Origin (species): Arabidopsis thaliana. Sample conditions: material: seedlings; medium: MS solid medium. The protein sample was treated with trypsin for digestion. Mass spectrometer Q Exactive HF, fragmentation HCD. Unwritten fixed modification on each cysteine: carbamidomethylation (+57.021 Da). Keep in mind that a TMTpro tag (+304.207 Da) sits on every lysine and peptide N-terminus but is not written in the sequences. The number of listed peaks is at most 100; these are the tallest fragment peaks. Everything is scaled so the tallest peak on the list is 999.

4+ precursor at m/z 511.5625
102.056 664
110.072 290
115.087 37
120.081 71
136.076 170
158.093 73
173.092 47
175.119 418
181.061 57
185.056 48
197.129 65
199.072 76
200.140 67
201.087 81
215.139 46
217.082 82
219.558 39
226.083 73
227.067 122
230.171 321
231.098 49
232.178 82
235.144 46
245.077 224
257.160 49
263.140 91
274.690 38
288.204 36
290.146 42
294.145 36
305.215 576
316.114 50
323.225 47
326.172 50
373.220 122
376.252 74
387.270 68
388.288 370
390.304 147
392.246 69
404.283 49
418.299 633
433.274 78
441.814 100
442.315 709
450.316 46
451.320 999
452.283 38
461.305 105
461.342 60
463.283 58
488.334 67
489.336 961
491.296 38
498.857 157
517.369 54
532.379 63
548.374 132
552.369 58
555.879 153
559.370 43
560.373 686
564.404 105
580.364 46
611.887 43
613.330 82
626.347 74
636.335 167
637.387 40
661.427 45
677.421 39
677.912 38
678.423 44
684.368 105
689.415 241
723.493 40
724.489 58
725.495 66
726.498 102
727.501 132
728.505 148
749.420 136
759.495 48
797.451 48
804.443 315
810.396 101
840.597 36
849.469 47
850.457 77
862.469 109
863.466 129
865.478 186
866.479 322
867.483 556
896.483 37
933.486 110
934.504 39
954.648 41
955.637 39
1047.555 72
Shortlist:
- LAAEDENIKK [99%]
Chemical formula: C72[13C]21H158N16[15N]6O27
Error: +0.8 ppm
Bond coverage: 9 of 9
Order not shown by the fragments: none
Matched peaks:
y_1 +K	451.320
y_2(2+) +K	442.315
y_3(2+) +I	498.857
y_4(2+) +N	555.879
y_6(2+) +DE	677.912
b_1 +L	418.299
b_2 +A	489.336
b_3 +A	560.373
b_4 +E	689.415
b_5 +D	804.443
b_6 +E	933.486
y_5-NH3(2+)	611.887
a_1	390.304
a_2	461.342
a_3	532.379
int. AED	316.114
Imm-E	102.056
whole tag	305.215